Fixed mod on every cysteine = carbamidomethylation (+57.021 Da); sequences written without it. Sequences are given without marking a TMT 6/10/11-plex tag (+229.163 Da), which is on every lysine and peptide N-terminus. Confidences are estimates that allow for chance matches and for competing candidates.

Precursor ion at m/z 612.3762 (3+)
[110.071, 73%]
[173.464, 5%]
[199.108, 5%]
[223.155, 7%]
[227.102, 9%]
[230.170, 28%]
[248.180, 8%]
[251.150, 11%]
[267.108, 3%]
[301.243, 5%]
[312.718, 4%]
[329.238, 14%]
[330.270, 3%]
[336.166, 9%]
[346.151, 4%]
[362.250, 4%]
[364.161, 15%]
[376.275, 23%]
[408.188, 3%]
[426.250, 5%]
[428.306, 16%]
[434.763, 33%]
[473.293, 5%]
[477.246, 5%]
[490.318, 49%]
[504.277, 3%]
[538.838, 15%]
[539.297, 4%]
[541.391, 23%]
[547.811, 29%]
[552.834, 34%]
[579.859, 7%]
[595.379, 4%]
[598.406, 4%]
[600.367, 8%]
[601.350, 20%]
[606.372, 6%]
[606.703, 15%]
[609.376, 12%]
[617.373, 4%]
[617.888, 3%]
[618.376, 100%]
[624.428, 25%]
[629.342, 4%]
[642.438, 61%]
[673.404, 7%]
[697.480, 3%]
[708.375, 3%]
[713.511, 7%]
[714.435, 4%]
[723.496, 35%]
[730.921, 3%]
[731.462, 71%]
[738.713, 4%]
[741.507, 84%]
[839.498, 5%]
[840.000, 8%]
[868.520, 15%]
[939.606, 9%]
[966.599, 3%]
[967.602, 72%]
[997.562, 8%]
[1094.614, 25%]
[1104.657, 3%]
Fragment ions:
y1 +K 376.28
y2 +N 490.32
y3 +Q 618.38
y4 +L 731.46
y5 +H 868.52
y5²⁺ 434.76
y6 +E 997.56
y7 +P 1094.61
y7²⁺ 547.81
b1 +V 329.24
b2 +V 428.31
b3 +L 541.39
b4 +T 642.44
b5 +V 741.51
b7 +PE 967.60
b8 +H 1104.66
b8²⁺ 552.83
b9²⁺ +L 609.38
b10²⁺ +Q 673.40
y2-NH3 473.29
y3-NH3 601.35
y4-NH3 714.44
y5-NH3²⁺ 426.25
y7-NH3²⁺ 539.30
b4-H2O 624.43
b5-H2O 723.50
b9-H2O²⁺ 600.37
a1 301.24
a5 713.51
a7 939.61
prec-H2O³⁺ 606.37
prec-NH3³⁺ 606.70
int PE-CO 199.11
int HL-CO 223.16
int PE 227.10
int HL 251.15
int EH 267.11
int PEH-H2O 346.15
int PEH 364.16
int PEHL 477.25
imm H 110.07
cleaved tag 230.17
Match: VVLTVPEHLQNK [0.99]
Modified residues: only the fixed ones
Elemental formula: C78[13C]8H145N19[15N]2O22
Theoretical neutral mass: 1834.1082 Da
Bonds covered: 11 of 11
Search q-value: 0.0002
Observed mass: 1834.107 Da
Order not fixed by the main ion series: none

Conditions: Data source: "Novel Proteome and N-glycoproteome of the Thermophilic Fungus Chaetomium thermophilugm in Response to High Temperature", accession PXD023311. The sample analysed here came from Thermochaetoides thermophila. Digest: trypsin. Tandem mass spectra were obtained on Q Exactive Plus by means of HCD fragmentation.